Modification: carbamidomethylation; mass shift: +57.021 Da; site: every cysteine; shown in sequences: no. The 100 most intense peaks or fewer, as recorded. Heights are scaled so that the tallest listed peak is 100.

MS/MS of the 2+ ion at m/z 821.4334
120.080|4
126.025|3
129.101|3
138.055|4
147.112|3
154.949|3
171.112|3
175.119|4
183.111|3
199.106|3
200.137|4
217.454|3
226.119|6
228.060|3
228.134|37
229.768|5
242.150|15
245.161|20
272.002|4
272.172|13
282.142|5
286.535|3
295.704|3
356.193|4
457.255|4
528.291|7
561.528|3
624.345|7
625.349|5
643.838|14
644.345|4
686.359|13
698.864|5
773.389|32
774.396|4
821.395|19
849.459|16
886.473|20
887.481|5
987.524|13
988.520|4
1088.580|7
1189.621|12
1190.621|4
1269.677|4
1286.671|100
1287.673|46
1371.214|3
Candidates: {"GGLQPTTTLSGTAGQPR": "almost certain, 99%"}
Modifications: none | Formula: C68H116N22O25 | Error: +2.5 ppm | Bonds covered: 12 of 16 | Taxon: Toxoplasma gondii | Neutral mass: 1640.852 Da | Order not shown by the fragments: G1-L3, G11-T12, G14-Q15
Peak assignments: 1286.671 is y13, 1287.673 is y13+i, 228.134 is b3, 773.389 is y8, 886.473 is y9, 242.150 is internal-LQ, 643.838 is y13(2+), 686.359 is y7, 987.524 is y10, 272.172 is y2, 1189.621 is y12, 1088.580 is y11, 528.291 is y5, 226.119 is internal-QP, 698.864 is y14-18(2+), 887.481 is y9+i, 1190.621 is y12+i, 175.119 is y1, 457.255 is y4, 774.396 is y8+i, 356.193 is b4, 644.345 is y13(2+)+i, 988.520 is y10+i, 200.137 is a3, 171.112 is internal-GL, 199.106 is internal-PT

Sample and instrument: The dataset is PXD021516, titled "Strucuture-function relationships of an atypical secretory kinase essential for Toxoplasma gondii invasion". Source organism: Toxoplasma gondii GT1. Proteolytic enzyme: trypsin. Spectra were acquired on Q Exactive Plus.